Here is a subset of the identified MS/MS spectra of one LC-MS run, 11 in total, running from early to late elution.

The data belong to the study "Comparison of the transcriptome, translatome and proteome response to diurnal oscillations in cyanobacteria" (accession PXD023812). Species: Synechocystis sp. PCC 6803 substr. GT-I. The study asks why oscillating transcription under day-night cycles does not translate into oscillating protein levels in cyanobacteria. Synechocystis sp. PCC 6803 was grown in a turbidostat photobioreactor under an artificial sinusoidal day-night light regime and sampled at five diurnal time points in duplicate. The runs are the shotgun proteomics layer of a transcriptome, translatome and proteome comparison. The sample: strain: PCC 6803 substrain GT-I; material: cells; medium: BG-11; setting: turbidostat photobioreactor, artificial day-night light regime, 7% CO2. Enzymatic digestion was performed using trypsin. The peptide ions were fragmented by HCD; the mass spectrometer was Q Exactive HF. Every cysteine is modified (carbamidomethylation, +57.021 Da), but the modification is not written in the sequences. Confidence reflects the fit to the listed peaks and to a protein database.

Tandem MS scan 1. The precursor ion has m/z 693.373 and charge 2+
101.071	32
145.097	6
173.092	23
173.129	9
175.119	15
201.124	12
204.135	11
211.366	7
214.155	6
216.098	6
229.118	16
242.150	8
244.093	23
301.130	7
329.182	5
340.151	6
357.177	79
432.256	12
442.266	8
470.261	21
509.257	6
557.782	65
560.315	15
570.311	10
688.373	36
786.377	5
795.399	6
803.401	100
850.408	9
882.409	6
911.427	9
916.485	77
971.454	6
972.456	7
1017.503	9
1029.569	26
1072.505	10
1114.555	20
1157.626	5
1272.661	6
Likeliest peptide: LENLQEELGRGK (fairly confident, 90%)
Intensity explained: 36% | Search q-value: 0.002 | Protein: Long-chain acyl-[acyl-carrier-protein] reductase (sll0209, Q55687)
Fragment ions:
mz,ion
204.14,y2
916.49,y8
1029.57,y9
1272.66,y11
357.18,b3
470.26,b4
340.15,b3-NH3
329.18,a3
442.27,a4
101.07,imm Q

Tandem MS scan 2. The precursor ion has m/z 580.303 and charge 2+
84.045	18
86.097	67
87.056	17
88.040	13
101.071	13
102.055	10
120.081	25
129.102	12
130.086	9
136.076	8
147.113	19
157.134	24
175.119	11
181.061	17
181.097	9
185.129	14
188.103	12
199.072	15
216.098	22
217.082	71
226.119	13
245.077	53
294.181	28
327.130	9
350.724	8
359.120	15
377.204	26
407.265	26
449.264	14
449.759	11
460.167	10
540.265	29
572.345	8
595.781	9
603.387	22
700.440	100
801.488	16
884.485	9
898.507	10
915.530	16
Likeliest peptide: DENTPPVLFK (confident, 99%)
Intensity explained: 75% | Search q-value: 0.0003 | Protein: Uracil phosphoribosyltransferase (upp, P72753)
Fragment ions:
mz,ion
147.11,y1
294.18,y2
407.27,y3
603.39,y5
700.44,y6
350.72,y6++
801.49,y7
915.53,y8
245.08,b2
359.12,b3
460.17,b4
129.10,y1-H2O
130.09,y1-NH3
898.51,y8-NH3
449.26,y8-H2O++
449.76,y8-NH3++
88.04,a1
217.08,a2
188.10,internal NT-CO
216.10,internal NT
84.05,imm E-H2O
86.10,imm L/I
87.06,imm N
102.06,imm E
120.08,imm F

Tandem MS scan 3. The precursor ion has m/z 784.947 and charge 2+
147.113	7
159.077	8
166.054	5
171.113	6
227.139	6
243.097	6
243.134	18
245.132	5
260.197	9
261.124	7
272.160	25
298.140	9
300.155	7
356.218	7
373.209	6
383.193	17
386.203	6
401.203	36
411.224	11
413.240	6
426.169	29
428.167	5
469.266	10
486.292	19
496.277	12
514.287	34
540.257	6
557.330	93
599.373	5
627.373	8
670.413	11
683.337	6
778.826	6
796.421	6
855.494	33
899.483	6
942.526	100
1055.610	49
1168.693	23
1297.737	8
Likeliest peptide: TGLELISGQIPAELK (confident, 98%)
Intensity explained: 86% | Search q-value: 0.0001 | Protein: Slr1648 protein (slr1648, P74370)
Fragment ions:
mz,ion
147.11,y1
260.20,y2
557.33,y5
670.41,y6
855.49,y8
942.53,y9
1055.61,y10
1168.69,y11
1297.74,y12
159.08,b2
272.16,b3
401.20,b4
514.29,b5
627.37,b6
899.48,b9
383.19,b4-H2O
496.28,b5-H2O
373.21,a4
486.29,a5
599.37,a6
171.11,internal GL
243.13,internal LE
298.14,internal PAE
300.16,internal GLE
356.22,internal LEL
386.20,internal ISGQ
411.22,internal IPAE
413.24,internal GLEL

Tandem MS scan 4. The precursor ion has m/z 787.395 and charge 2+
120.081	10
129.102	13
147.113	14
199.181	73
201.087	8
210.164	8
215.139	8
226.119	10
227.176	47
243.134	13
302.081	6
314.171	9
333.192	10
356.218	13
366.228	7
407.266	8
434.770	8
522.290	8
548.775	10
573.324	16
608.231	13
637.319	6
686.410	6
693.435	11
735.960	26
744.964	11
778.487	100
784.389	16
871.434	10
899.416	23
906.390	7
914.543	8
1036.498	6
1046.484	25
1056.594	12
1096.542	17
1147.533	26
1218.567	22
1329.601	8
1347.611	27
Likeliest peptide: ILEATFDFDDFIK (confident, 99%)
Intensity explained: 56% | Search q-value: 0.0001 | Protein: Signal recognition particle protein (ffh, P74214)
Fragment ions:
mz,ion
147.11,y1
407.27,y3
522.29,y4
637.32,y5
784.39,y6
899.42,y7
1046.48,y8
1147.53,y9
1218.57,y10
1347.61,y11
227.18,b2
356.22,b3
129.10,y1-H2O
1329.60,y11-H2O
199.18,a2
201.09,internal EA
215.14,internal LE-CO
243.13,internal LE
314.17,internal LEA
120.08,imm F

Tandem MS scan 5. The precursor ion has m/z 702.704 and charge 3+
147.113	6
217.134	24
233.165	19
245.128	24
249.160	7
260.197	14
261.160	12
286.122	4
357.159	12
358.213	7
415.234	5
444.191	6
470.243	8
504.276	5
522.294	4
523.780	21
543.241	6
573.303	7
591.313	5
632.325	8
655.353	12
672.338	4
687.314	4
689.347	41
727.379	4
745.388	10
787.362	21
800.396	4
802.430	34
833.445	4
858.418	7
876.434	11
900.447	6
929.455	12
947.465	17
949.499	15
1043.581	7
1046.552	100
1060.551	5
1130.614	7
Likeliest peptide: FLTAASPGMAIPFLGGAEDIK (confident, 99%)
Intensity explained: 82% | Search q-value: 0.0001 | Protein: Hydroperoxy fatty acid reductase gpx1 (gpx1, P74250)
Fragment ions:
mz,ion
147.11,y1
260.20,y2
632.33,y6
689.35,y7
802.43,y8
949.50,y9
1046.55,y10
523.78,y10++
261.16,b2
591.31,b6
745.39,b8
876.43,b9
947.47,b10
1060.55,b11
415.23,b4-H2O
573.30,b6-H2O
727.38,b8-H2O
858.42,b9-H2O
929.46,b10-H2O
233.17,a2
217.13,internal PF-CO
245.13,internal PF
286.12,internal PGM
357.16,internal PGMA
358.21,internal IPF
470.24,internal PGMAI

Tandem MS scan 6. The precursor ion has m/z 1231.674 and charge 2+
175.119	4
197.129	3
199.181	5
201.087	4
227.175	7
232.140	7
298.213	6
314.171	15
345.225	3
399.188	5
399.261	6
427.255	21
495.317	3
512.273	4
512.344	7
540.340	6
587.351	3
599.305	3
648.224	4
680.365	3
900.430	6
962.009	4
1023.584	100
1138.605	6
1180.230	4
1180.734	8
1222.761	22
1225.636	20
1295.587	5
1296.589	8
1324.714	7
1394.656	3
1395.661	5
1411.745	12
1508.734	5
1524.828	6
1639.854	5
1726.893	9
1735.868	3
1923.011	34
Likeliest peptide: LLAELPVSDLSVSDPPIEEIIGR (confident, 99%)
Intensity explained: 78% | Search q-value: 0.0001 | Protein: ABC transporter (slr1901, P73329)
Fragment ions:
mz,ion
175.12,y1
232.14,y2
345.23,y3
587.35,y5
1023.58,y9
1138.61,y10
1225.64,y11
1411.75,y13
1524.83,y14
1639.85,y15
1726.89,y16
1923.01,y18
962.01,y18++
227.18,b2
298.21,b3
427.26,b4
540.34,b5
199.18,a2
399.26,a4
512.34,a5
197.13,internal PV
201.09,internal AE
314.17,internal LAE
399.19,internal PVSD
512.27,internal PVSDL
599.31,internal PVSDLS

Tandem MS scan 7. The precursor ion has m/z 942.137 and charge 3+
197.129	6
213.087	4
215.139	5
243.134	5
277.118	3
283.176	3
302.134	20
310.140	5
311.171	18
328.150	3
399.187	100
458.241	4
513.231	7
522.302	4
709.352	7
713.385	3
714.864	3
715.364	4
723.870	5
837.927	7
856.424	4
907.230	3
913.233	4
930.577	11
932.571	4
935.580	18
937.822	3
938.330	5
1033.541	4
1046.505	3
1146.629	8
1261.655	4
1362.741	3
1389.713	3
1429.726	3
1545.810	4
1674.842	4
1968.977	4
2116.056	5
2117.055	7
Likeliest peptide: EILANNQHLIDQGVEFFFPVNPPDA (confident, 99%)
Intensity explained: 78% | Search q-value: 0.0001 | Protein: Slr1763 protein (slr1763, P73040)
Fragment ions:
mz,ion
302.13,y3
399.19,y4
513.23,y5
709.35,y7
856.42,y8
243.13,b2
1033.54,b9
1146.63,b10
1261.66,b11
1389.71,b12
723.87,b13++
1545.81,b14
1674.84,b15
837.93,b15++
1968.98,b17
2116.06,b18
714.86,b13-H2O++
715.36,b13-NH3++
215.14,a2
197.13,internal PV
213.09,internal PD
277.12,internal EF
310.14,internal PPD
311.17,internal PVN
458.24,internal FPVN
2117.06,b18 isotope

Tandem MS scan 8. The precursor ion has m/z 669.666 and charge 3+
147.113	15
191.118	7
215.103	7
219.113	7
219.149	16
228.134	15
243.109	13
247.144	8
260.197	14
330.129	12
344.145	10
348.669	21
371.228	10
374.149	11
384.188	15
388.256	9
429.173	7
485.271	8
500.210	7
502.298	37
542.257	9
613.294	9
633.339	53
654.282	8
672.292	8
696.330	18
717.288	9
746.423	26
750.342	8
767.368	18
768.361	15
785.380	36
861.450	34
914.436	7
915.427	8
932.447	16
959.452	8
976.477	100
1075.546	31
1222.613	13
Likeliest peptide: INADQATAFVDDLMNQIK (confident, 99%)
Intensity explained: 87% | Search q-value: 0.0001 | Protein: Slr0058 protein (slr0058, Q55149)
Fragment ions:
mz,ion
147.11,y1
260.20,y2
388.26,y3
502.30,y4
633.34,y5
746.42,y6
861.45,y7
976.48,y8
1075.55,y9
1222.61,y10
228.13,b2
542.26,b5
613.29,b6
785.38,b8
932.45,b9
371.23,y3-NH3
485.27,y4-NH3
959.45,y8-NH3
696.33,b7-H2O
767.37,b8-H2O
914.44,b9-H2O
915.43,b9-NH3
191.12,internal AF-CO
215.10,internal VD
219.11,internal AF
219.15,internal FV-CO
243.11,internal NQ
247.14,internal FV
330.13,internal VDD
344.15,internal DDL
374.15,internal MNQ
429.17,internal NADQ

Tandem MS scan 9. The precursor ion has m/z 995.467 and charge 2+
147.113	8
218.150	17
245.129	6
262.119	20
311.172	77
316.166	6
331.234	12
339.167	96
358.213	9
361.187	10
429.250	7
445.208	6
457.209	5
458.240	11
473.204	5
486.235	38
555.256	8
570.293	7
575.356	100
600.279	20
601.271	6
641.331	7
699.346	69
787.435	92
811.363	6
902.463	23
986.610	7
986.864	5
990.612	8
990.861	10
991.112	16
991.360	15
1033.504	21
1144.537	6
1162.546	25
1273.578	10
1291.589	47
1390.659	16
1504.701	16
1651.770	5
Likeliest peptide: (pyro)-QAGVFNVEEMDPDPFLAK (confident, 99%)
Intensity explained: 89% | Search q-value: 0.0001 | Protein: Carboxyaminopropylagmatine dehydrogenase (slr0049, Q55131)
Fragment ions:
mz,ion
147.11,y1
218.15,y2
331.23,y3
575.36,y5
787.44,y7
902.46,y8
1033.50,y9
1162.55,y10
1291.59,y11
1390.66,y12
1504.70,y13
1651.77,y14
339.17,b4
486.24,b5
600.28,b6
699.35,b7
1144.54,y10-H2O
1273.58,y11-H2O
811.36,b8-NH3
311.17,a4
458.24,a5
245.13,internal PF
262.12,internal FN
358.21,internal PFL
361.19,internal VFN
429.25,internal PFLA
457.21,internal PDPF
570.29,internal PDPFL
641.33,internal PDPFLA

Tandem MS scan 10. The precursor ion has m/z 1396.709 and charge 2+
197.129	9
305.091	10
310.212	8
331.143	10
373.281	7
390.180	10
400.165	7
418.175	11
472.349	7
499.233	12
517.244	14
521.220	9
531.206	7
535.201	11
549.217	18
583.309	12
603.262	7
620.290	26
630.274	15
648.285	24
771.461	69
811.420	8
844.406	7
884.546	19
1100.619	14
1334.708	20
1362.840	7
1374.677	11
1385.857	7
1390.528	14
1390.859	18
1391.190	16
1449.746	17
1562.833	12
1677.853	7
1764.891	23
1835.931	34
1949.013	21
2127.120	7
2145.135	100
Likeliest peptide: VMSCGIPVIASDIDSFSELPSDVLLK (confident, 99%)
Intensity explained: 72% | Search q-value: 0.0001 | Protein: Slr1063 protein (slr1063, P72899)
Fragment ions:
mz,ion
373.28,y3
472.35,y4
771.46,y7
884.55,y8
1100.62,y10
1449.75,y13
1562.83,y14
1677.85,y15
1764.89,y16
1835.93,y17
1949.01,y18
2145.14,y20
535.20,b5
648.29,b6
844.41,b8
2127.12,y20-H2O
630.27,b6-H2O
620.29,a6
197.13,internal PV
305.09,internal SCG
310.21,internal IPV
331.14,internal CGI
418.18,internal SCGI
583.31,internal PVIASD

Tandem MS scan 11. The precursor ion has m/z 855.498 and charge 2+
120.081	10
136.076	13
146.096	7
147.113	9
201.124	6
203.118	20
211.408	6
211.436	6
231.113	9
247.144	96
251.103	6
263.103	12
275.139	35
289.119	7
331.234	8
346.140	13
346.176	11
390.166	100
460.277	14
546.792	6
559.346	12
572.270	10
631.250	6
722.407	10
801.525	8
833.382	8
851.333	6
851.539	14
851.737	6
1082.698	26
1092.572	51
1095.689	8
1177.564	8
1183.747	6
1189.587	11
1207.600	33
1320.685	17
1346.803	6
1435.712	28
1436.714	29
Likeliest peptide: YSIYTPLAPLLFLAK (confident, 99%)
Intensity explained: 15% | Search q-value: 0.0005 | Protein: Sll1109 protein (sll1109, P74708)
Fragment ions:
mz,ion
147.11,y1
331.23,y3
801.53,y7
1082.70,y10
1183.75,y11
1346.80,y12
251.10,b2
201.12,y2-NH3
346.18,b3-H2O
120.08,imm F
136.08,imm Y